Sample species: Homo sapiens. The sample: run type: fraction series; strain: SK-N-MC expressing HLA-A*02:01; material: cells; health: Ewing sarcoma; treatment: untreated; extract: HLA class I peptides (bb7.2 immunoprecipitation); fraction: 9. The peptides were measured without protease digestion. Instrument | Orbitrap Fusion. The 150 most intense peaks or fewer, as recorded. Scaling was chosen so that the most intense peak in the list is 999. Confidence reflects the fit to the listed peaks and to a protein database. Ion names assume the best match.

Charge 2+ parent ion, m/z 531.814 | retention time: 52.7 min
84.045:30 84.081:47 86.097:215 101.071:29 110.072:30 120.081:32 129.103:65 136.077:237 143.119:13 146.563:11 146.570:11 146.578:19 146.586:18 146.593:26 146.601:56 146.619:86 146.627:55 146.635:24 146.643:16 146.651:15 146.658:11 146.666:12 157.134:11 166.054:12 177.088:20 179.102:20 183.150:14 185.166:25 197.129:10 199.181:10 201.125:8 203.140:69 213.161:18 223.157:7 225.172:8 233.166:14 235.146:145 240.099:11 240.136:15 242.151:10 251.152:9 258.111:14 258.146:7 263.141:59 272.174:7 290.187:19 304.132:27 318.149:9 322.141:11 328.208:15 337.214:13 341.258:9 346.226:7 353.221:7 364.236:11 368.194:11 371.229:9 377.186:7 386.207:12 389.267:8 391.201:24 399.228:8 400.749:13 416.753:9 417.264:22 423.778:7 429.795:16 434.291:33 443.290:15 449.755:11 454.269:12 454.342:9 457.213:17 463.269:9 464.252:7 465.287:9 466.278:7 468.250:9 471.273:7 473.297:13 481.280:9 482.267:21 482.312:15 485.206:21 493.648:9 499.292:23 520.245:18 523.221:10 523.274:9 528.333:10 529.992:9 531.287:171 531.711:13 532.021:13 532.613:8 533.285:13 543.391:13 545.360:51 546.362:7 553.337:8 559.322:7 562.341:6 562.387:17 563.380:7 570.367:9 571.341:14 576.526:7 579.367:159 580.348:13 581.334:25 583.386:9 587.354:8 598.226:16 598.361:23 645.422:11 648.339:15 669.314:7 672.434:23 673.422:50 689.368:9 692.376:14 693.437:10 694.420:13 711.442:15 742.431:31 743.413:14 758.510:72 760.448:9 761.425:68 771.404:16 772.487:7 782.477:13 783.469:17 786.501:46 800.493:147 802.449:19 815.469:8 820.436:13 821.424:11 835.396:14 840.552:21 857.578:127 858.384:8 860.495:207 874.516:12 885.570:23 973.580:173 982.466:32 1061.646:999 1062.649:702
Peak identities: y(2) 203.140 | y(5) 543.391 | y(6) 672.434 | y(7) 800.493 | y(7) 2+ 400.749 | b(2) 263.141 | b(3) 391.201 | b(4) 520.245 | b(5) 648.339 | b(6) 761.425 | b(7) 860.495 | b(8) 973.580 | y(6)-NH3 2+ 328.208 | y(7)-H2O 782.477 | y(7)-NH3 783.469 | b(6)-H2O 743.413 | a(2) 235.146 | internal-KIV 341.258 | internal-EKI-H2O 353.221 | internal-QEK-H2O 368.194 | internal-EKI 371.229 | internal-QEK 386.207 | internal-KIVL 454.342 | internal-QEKI 499.292 | imm(E-H2O) 84.045 | imm(K-NH3) 84.081 | imm(L/I) 86.097 | imm(Q) 101.071 | imm(Y) 136.077
Ranked matches:
1. YVQEKIVLA - high, 99%
Modified residues: none
Theoretical neutral mass: 1061.6121 Da
Explained intensity: 29%
Bond coverage: 7 of 8
From protein: Translation initiation factor eIF2B subunit delta (EIF2B4, Q9UI10)
Protein's organism: Homo sapiens
Order not fixed by the main ion series: Y1-V2